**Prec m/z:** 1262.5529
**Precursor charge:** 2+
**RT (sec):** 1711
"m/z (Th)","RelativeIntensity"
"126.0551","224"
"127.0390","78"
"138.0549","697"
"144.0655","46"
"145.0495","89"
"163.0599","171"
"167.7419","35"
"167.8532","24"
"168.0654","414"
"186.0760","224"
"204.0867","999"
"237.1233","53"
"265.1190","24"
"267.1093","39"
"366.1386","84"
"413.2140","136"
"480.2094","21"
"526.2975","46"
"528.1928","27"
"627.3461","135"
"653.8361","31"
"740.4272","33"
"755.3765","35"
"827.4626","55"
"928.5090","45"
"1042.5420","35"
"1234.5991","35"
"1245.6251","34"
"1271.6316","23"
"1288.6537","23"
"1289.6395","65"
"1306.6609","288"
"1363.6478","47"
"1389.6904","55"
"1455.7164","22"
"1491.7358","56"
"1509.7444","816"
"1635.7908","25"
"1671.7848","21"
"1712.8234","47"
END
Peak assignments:
413.2140,y3 +HEK
526.2975,y4 +I
627.3461,y5 +T
740.4272,y6 +I
827.4626,y7 +S
928.5090,y8 +T
265.1190,b2 +TY
480.2094,b4 +NT
237.1233,a2
138.0549,oxonium HexNAc fragment
144.0655,oxonium HexNAc fragment
168.0654,oxonium HexNAc-2H2O
186.0760,oxonium HexNAc-H2O
204.0867,oxonium HexNAc
366.1386,oxonium HexHexNAc
528.1928,oxonium Hex2HexNAc
653.8361,Y0^2
755.3765,Y1^2
1306.6609,Y0
1509.7444,Y1
1712.8234,Y2
267.1093,int HE
Peptide candidates:
#1 TYN[Glycan:HexNAc2Hex5]TSITIHEK at M+1 (probable)
Modifications: an N-glycan of composition HexNAc2Hex5 on N3; Share of listed intensity explained: 80%; Organism: Mus musculus; Order taken from the database: T1-Y2, H9-K11

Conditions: The sample was obtained from Mus musculus. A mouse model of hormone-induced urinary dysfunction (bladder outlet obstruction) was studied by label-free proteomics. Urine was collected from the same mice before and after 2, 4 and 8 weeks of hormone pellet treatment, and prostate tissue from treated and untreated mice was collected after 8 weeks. Sample details: material: prostate; treatment: untreated; time: 8 weeks. Protease used: trypsin. These are HCD spectra acquired on Q Exactive.